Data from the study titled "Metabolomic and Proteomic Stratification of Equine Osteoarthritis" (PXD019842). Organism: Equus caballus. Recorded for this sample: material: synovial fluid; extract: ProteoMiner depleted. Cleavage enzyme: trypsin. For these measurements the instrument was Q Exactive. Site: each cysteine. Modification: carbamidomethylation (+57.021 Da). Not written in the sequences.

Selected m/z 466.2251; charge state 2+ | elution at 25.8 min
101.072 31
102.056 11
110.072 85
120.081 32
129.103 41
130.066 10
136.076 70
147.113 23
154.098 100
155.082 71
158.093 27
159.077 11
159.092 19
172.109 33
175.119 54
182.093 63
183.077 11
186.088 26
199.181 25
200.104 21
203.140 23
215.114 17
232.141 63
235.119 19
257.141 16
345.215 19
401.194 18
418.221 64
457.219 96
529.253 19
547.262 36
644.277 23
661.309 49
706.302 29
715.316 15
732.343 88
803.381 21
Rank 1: QAANEWGR
Estimated probability: 99%
Other possibilities: nothing close
Modified residues: none | Bond coverage: 7 of 7 | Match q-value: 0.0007 | Precursor neutral mass: 930.436 Da | Specificity: one end was not made by the enzyme | Stretches of unproven order: none
Labelled peaks: a_1 101.072; imm. E 102.056; y_1-NH3 158.093; imm. W 159.092; a_2 172.109; y_1 175.119; b_2-H2O 182.093; b_2-NH3 183.077; internal AN 186.088; b_2 200.104; y_2-NH3 215.114; y_2 232.141; y_3-NH3 401.194; y_3 418.221; precursor-H2O 2+ 457.219; y_4-H2O 529.253; y_4 547.262; y_5-NH3 644.277; y_5 661.309; y_6-NH3 715.316; y_6 732.343; y_7 803.381